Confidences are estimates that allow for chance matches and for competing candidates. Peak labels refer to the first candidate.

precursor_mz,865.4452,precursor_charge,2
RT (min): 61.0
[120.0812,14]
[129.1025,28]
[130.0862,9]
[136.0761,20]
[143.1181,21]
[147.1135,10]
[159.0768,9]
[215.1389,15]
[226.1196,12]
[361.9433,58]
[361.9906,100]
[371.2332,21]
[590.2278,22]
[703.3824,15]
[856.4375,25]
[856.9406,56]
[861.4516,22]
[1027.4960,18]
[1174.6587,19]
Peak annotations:
ion	m/z
y1-H2O	129.1025
y1-NH3	130.0862
y1	147.1135
SA internal	159.0768
b2	226.1196
y3-NH3	371.2332
y5	703.3824
parent-H2O^2	856.4375
parent-NH3^2	856.9406
y7	861.4516
y10	1174.6587
Putative IDs:
#1 QPNDTSIISAWEQLK (0.90)
PTMs: none
Molecular formula: C76H120N20O26
Cleavages seen: 5 of 14
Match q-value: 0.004
Source protein: Dual specificity protein kinase shkB (shkB, Q54IP4)
Organism: Dictyostelium discoideum
Neutral mass: 1728.876 Da
Order not shown by the fragments: Q1-P2, N3-T5, S6-I8, S9-A10, W11-L14

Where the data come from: Sample organism: Dictyostelium discoideum. The protease used was trypsin. MS2 spectra: HCD, acquired on Q Exactive.